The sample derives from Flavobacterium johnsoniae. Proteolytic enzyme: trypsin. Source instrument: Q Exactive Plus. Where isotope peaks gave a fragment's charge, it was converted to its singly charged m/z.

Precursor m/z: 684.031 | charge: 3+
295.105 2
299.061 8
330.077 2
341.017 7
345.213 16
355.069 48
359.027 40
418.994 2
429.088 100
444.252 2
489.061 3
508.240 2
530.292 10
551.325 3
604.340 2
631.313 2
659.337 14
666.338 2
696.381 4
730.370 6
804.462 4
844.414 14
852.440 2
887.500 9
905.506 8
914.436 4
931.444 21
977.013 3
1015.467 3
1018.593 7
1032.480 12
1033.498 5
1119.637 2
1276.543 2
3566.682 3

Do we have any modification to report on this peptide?
Negative.

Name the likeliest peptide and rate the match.
VGAFTKTVTITSNAEGQPTK (prob. 0.99)

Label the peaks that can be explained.
m/z 345.213: y3
m/z 444.252: b9-H2O 2+
m/z 508.240: y10-NH3 2+
m/z 530.292: y5
m/z 604.340: b6
m/z 659.337: y6
m/z 696.381: b14 2+
m/z 730.370: y7
m/z 804.462: b8
m/z 844.414: y8
m/z 887.500: b9-H2O
m/z 905.506: b9
m/z 931.444: y9
m/z 1015.467: y10-NH3
m/z 1018.593: b10
m/z 1119.637: b11